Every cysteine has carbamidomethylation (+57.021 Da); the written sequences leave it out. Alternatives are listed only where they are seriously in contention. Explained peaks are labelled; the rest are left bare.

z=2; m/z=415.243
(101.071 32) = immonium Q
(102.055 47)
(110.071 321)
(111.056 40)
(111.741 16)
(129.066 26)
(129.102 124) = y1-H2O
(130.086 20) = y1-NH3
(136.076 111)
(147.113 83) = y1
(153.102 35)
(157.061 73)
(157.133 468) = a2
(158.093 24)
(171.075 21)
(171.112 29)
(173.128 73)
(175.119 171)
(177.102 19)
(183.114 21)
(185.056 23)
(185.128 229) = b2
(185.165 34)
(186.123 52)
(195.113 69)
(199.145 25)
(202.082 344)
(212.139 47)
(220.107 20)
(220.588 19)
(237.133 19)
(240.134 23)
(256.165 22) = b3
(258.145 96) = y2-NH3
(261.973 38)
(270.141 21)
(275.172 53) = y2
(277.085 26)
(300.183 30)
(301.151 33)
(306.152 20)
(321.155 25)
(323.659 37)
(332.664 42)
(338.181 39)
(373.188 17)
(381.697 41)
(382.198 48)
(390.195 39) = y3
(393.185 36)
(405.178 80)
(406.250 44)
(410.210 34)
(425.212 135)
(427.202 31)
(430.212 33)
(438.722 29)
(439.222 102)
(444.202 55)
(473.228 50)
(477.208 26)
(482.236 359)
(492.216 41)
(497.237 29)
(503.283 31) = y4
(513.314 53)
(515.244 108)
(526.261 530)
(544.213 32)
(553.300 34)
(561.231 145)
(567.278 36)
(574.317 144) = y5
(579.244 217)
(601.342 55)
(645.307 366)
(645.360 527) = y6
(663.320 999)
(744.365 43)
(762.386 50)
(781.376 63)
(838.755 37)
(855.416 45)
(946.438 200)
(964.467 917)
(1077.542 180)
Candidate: ALAALDQK
Probability: 99%
Could also be: none in contention
Modifications: none
Calculated mass: 828.4705 Da
Bond coverage: 6 of 7
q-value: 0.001
Order not fixed by the main ion series: A1-L2
Likely interfering peptide: KM[Oxidation]ESSLSNVHTSYR/4 at m/z 414.45, with y1 175.119, y2 338.181, b3 405.178, y3 425.212, b4 492.216, y4 526.261, b5 579.244, y5 663.320, y6 762.386

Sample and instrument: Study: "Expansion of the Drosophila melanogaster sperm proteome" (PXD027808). Species of origin: Drosophila melanogaster. Sample conditions: strain: w1118; material: sperm from seminal vesicles; time: 7 days old; medium: cornmeal medium. Protein cleavage by trypsin. Data were collected on Q Exactive.